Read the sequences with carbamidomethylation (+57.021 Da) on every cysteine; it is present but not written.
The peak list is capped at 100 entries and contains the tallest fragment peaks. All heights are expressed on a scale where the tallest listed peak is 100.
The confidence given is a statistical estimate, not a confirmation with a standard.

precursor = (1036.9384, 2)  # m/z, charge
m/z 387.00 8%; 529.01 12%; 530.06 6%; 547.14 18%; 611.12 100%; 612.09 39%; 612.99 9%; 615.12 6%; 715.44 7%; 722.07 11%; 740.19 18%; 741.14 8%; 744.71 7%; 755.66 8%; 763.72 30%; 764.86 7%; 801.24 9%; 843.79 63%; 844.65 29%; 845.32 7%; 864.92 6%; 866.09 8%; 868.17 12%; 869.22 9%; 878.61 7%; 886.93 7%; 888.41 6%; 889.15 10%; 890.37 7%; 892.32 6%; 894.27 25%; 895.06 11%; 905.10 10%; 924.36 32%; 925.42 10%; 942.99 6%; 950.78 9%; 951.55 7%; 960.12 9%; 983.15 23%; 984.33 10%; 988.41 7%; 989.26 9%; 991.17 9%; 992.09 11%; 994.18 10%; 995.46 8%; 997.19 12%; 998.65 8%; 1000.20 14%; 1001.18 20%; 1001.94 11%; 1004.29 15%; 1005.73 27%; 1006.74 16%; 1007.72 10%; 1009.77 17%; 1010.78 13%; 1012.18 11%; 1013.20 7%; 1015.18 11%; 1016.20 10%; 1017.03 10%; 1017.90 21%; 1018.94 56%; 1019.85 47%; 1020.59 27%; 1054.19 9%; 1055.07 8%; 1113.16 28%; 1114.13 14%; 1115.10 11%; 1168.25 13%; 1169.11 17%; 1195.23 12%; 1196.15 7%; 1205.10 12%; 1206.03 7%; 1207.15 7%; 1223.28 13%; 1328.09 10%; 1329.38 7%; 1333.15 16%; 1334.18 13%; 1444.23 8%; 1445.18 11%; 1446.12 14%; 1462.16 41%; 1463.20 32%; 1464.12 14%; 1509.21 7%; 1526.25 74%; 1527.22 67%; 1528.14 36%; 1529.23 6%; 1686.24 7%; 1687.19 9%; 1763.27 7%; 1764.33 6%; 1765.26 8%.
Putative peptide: GDITCPTCNADQEPGFYK
Match confidence: near certain, 99%
Also possible: nothing close
Modifications: only the fixed ones | Chemical formula: C87H129N23O32S2 | Precursor mass error: +0.3 ppm | Bond coverage: 12 of 17 | Measured neutral mass: 2071.862 Da
Matched peaks: 387.00 (b4) | 529.01 (b5-H2O) | 547.14 (b5) | 611.12 (y5) | 612.09 (y5+i) | 722.07 (y6-H2O) | 740.19 (y6) | 741.14 (y6+i) | 763.72 (y13²⁺) | 843.79 (y14²⁺) | 868.17 (y7) | 886.93 (b8-H2O) | 894.27 (y15²⁺) | 905.10 (b8) | 950.78 (y16²⁺) | 983.15 (y8) | 984.33 (y8+i) | 1001.18 (b9-H2O) | 1018.94 (b9) | 1054.19 (y9) | 1168.25 (y10) | 1205.10 (b11) | 1206.03 (b11+i) | 1328.09 (y11) | 1333.15 (b12) | 1334.18 (b12+i) | 1444.23 (b13-H2O) | 1445.18 (b13-NH3) | 1462.16 (b13) | 1463.20 (b13+i) | 1526.25 (y13) | 1527.22 (y13+i) | 1686.24 (y14) | 1687.19 (y14+i) | 1763.27 (b16) | 1764.33 (b16+i)

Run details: Protease for the digest: trypsin. MS/MS fragmentation: CID. The fragment scans are low resolution (about ±0.5 m/z).